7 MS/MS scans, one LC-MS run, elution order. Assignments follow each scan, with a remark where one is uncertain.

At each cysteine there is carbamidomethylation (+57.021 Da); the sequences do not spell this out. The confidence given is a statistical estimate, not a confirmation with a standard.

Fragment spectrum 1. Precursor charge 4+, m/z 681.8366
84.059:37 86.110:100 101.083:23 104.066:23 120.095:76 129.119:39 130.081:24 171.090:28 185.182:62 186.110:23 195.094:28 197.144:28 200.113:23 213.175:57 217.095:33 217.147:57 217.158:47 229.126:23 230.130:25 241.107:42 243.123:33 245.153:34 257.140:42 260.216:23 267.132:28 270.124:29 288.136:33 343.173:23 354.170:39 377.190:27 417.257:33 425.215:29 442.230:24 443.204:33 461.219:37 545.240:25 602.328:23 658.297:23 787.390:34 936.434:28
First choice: unknown
Observed mass: 2723.317 Da

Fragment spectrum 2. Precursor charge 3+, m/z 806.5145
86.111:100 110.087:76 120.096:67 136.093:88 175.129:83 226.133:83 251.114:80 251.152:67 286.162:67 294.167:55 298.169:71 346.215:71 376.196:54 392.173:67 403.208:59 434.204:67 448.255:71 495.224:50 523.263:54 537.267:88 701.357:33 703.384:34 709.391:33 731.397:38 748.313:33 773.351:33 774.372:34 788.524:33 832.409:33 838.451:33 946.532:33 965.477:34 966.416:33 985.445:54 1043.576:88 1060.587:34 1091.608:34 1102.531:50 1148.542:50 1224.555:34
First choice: LKTIAYLGVIAVVIALLAITSFK
Conf.: 50%
Other possibilities: PIEKPKPKPKPKPKPKPEPKK via the M+1 peak 15%
The evidence is split between these peptides.
Observed mass: 2416.522 Da
Fragment assignments, assuming the first: {"y5++": 298.169, "y9-NH3": 946.532}

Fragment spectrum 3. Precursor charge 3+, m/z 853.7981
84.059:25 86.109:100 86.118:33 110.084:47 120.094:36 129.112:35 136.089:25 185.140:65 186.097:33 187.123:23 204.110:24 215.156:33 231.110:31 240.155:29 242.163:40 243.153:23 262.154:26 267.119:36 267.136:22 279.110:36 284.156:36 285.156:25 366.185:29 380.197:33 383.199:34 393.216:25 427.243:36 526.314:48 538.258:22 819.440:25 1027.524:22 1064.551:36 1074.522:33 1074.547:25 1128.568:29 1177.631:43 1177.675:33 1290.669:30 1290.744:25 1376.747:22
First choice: AEPSMILELERLYRINEDVLR
Conf.: 20%
Other possibilities: LGISKYHAHLTPEDKAQIVSSHK 20%
The evidence is split between these peptides.
Observed mass: 2558.372 Da
Fragment assignments, assuming the first: {"y9": 1177.631, "y10": 1290.744, "y2-NH3++": 136.089, "Imm-R": 129.112}

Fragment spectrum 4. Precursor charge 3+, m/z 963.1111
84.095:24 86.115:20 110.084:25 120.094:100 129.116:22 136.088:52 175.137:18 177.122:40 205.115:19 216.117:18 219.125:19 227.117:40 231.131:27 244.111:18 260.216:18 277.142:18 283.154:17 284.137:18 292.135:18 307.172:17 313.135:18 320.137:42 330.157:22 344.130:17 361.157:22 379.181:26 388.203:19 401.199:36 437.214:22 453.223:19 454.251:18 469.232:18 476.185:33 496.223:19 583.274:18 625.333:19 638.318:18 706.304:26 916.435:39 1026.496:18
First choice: GIISFVGSVPCYDCGECIAVCPVGALS
Conf.: 50%
Observed mass: 2886.311 Da
Fragment assignments: no ion series assigned

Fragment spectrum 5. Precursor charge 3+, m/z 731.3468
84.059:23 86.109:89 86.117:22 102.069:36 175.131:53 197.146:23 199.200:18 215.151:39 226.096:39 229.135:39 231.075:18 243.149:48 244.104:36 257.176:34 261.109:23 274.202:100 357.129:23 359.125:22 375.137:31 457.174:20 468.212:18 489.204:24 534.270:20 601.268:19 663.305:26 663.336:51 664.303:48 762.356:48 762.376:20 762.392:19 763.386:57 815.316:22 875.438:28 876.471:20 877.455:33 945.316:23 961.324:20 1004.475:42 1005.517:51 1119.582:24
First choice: QDMVDDQELLELVEMEVR via the M+1 peak
Conf.: 90%
Observed mass: 2191.019 Da (M+1 peak)
Fragment assignments: {"y4": 534.270, "y5": 663.305, "y6": 762.376, "y7": 875.438, "y8": 1004.475, "b3": 375.137, "b8": 961.324, "b3-H2O": 357.129, "b4-NH3": 457.174, "b7-NH3": 815.316, "y5 isotope": 664.303, "y6 isotope": 763.386}

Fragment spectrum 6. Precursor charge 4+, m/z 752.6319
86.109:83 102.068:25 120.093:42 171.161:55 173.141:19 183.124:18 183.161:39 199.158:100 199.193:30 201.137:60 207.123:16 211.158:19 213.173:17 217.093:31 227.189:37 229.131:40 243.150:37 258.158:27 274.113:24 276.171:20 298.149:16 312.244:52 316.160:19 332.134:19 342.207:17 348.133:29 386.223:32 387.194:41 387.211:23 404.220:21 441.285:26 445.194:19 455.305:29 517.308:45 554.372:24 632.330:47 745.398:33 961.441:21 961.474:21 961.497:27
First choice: unassigned
Observed mass: 3006.498 Da

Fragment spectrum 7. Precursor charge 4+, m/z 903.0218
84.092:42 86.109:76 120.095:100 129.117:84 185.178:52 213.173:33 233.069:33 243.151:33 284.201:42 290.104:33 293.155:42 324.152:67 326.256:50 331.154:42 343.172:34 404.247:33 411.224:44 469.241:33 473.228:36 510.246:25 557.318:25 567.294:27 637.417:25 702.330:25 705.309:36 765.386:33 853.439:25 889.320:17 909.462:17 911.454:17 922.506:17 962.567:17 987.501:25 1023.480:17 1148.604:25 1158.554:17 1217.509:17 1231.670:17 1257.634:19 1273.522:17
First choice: no confident match
Observed mass: 3608.058 Da

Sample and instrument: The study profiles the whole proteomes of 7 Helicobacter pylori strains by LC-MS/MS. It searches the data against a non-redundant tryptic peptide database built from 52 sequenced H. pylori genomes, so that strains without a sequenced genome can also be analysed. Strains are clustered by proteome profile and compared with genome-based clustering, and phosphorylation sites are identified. Sample conditions: organism: Helicobacter pylori. For digestion, trypsin was used.